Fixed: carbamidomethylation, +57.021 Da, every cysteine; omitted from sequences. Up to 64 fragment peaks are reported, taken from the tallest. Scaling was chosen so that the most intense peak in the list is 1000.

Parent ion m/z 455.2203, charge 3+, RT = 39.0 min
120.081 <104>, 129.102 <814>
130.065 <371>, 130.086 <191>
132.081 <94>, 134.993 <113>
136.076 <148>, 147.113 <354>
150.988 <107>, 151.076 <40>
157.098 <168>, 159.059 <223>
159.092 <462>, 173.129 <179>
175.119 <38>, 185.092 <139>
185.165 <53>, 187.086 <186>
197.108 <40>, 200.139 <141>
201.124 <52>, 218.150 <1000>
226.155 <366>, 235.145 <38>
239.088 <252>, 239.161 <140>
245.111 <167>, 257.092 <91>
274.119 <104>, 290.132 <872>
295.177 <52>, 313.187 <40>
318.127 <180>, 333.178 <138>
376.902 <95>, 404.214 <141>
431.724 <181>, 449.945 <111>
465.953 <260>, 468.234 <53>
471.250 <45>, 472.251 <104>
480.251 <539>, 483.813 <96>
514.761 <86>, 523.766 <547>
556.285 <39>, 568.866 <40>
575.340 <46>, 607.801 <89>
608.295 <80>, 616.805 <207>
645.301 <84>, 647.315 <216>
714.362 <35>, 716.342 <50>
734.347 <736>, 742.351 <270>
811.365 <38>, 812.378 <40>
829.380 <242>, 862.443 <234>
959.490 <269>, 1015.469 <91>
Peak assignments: [(147.113, "y1 +K"), (218.150, "y2 +A"), (333.178, "y3 +D"), (404.214, "y4 +A"), (647.315, "y6 +GW"), (734.347, "y7 +S"), (862.443, "y8 +K"), (431.724, "y8²⁺"), (959.490, "y9 +P"), (480.251, "y9²⁺"), (523.766, "y10²⁺ +S"), (616.805, "y11²⁺ +W"), (318.127, "b2 +MW"), (129.102, "y1-H2O"), (130.086, "y1-NH3"), (200.139, "y2-H2O"), (201.124, "y2-NH3"), (716.342, "y7-H2O"), (471.250, "y9-H2O²⁺"), (514.761, "y10-H2O²⁺"), (607.801, "y11-H2O²⁺"), (608.295, "y11-NH3²⁺"), (290.132, "a2"), (157.098, "int. SP-CO"), (185.092, "int. SP"), (226.155, "int. PK"), (274.119, "int. WS"), (295.177, "int. SPK-H2O"), (313.187, "int. SPK"), (556.285, "int. PKSGW"), (159.092, "imm. W")]
Likeliest peptide: MWSPKSGWADAK
Confidence in the match: confident
Molecular formula: C62H90N16O17S | Monoisotopic mass: 1362.6391 Da | Bonds covered: 10 of 11 | Protein match: Histidine ammonia-lyase (HAL, P42357)

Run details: The origin of the sample is Homo sapiens. The protease here was trypsin. Fragment ions were generated by HCD.